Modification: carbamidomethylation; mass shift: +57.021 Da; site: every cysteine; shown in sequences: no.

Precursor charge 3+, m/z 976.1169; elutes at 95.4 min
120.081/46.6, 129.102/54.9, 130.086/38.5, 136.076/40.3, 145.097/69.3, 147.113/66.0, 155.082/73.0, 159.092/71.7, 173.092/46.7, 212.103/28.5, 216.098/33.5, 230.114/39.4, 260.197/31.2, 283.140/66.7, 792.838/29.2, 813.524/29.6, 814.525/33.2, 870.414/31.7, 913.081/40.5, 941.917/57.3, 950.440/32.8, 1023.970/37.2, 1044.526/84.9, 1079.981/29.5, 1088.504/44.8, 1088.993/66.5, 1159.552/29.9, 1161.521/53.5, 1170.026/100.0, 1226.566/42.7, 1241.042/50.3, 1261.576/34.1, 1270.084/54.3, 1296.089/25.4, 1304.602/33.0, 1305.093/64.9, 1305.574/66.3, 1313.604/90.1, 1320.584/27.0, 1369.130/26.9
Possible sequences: {"ATQSSLYEFGIAYNAIDGNQANNWIK + a potassium ion in place of a proton (+37.956 Da) (site open)": 0.40}
Ions assigned: imm. F 120.081, y1-H2O 129.102, y1-NH3 130.086, imm. Y 136.076, a2 145.097, y1 147.113, b2-H2O 155.082, imm. W 159.092, b2 173.092, internal TQ-H2O 212.103, internal QS 216.098, internal TQ 230.114, y2 260.197, b3-H2O 283.140, y17++ 950.440, y18++ 1023.970, y9 1044.526, y19-NH3++ 1079.981, y19++ 1088.504, y20-NH3++ 1161.521, y20++ 1170.026, y21++ 1226.566, y22-NH3++ 1261.576, y22++ 1270.084, y23-H2O++ 1304.602, y23-NH3++ 1305.093, y23++ 1313.604

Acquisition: The analysed material came from Dicentrarchus labrax. Sample details: material: blood serum. Enzymatic digestion was performed using trypsin. Run on Orbitrap Exploris 480.